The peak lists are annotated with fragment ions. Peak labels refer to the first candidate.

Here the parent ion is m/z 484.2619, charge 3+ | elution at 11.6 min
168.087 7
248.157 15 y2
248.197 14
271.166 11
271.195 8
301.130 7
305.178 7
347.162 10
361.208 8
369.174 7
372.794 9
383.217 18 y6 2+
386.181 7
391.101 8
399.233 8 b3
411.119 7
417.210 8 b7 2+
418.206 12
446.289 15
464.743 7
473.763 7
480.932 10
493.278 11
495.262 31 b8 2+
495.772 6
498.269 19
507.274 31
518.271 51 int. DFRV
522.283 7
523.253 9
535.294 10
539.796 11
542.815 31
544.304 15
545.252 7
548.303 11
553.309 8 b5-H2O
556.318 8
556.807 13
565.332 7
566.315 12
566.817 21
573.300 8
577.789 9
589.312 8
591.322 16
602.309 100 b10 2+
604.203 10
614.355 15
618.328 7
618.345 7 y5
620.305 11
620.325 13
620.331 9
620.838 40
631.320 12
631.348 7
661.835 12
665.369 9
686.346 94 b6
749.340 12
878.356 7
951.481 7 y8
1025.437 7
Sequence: IRETADFRVDTK [very strong]
PTMs: none
Calculated mass: 1449.7576 Da
Bonds covered: 6 of 11
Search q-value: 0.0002
Observed mass: 1449.764 Da

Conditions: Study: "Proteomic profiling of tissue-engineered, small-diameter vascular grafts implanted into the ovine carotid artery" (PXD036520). Origin (species): Ovis aries. The digestion used trypsin. MS used: timsTOF Pro.